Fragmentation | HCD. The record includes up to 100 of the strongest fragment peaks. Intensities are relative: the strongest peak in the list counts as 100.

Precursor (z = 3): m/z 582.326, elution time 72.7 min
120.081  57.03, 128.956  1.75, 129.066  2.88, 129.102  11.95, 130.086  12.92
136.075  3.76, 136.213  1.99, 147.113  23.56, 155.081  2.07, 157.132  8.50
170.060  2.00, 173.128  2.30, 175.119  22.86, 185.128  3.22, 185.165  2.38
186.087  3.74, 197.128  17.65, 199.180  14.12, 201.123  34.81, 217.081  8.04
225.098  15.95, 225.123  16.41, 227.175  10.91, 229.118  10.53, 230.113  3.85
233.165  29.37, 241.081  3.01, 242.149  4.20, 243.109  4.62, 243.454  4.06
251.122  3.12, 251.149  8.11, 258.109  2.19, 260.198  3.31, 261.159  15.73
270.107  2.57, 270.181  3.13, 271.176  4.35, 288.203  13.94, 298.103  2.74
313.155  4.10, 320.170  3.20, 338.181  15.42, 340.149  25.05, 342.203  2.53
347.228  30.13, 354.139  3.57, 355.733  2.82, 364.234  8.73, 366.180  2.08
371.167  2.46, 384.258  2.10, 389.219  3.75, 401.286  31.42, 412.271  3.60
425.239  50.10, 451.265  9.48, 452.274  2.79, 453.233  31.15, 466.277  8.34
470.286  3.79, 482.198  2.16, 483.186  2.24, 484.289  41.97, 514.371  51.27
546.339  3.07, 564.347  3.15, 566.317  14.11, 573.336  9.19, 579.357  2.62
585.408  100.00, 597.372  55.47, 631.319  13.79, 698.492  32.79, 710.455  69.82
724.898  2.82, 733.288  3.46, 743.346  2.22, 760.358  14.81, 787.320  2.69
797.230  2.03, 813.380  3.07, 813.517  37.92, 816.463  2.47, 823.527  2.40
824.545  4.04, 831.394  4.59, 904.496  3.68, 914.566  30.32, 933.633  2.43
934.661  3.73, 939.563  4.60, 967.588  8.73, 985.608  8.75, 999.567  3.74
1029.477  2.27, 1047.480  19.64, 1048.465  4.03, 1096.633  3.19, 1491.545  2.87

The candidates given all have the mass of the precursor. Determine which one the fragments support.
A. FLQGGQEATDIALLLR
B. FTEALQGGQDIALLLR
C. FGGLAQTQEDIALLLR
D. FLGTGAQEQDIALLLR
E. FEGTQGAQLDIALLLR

Option: A; peptide: FLQGGQEATDIALLLR.

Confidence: 99%
Assignments:
* 120.08 = imm F
* 157.13 = int IA-CO
* 175.12 = y1
* 185.13 = int IA
* 186.09 = int QG
* 199.18 = int LL-CO
* 201.12 = int DI-CO
* 217.08 = int TD
* 227.18 = int LL
* 229.12 = int DI
* 230.11 = int QE-CO
* 233.17 = a2
* 242.15 = int LQ
* 243.11 = int QGG
* 258.11 = int QE
* 261.16 = b2
* 271.18 = y2-NH3
* 288.20 = y2
* 371.17 = int QGGQ
* 384.26 = y3-NH3
* 389.22 = b3
* 401.29 = y3
* 514.37 = y4
* 585.41 = y5
* 631.32 = b6
* 698.49 = y6
* 760.36 = b7
* 813.38 = b8-H2O
* 813.52 = y7
* 831.39 = b8
* 914.57 = y8
* 967.59 = y9-H2O
* 985.61 = y9
* 1047.48 = b10
* 1096.63 = y10-H2O